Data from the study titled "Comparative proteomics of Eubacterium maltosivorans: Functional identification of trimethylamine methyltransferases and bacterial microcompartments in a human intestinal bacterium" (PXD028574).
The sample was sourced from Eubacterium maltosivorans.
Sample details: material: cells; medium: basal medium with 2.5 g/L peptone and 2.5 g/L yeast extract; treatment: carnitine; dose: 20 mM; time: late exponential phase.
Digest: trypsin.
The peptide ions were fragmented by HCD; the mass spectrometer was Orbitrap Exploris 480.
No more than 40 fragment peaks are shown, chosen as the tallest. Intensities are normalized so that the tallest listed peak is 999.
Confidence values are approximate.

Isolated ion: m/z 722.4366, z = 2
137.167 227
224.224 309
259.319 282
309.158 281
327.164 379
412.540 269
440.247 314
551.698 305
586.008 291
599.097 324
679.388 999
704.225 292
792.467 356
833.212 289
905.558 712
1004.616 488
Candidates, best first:
- PTQLVIIPVAQHK | 0.90
Mods: none | Molecular formula: C67H114N18O17 | Theoretical neutral mass: 1442.8609 Da | Precursor error: -1.6 ppm | Matched intensity: 53% | Bond coverage: 5 of 12 | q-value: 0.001 | Species: Eubacterium maltosivorans | Peptide ends: one end was not made by the enzyme | Residues whose order the peaks leave open: P1-Q3, P8-K13
Fragment matches: [(679.388, "y6+"), (792.467, "y7+"), (905.558, "y8+"), (1004.616, "y9+"), (327.164, "b3+"), (440.247, "b4+")]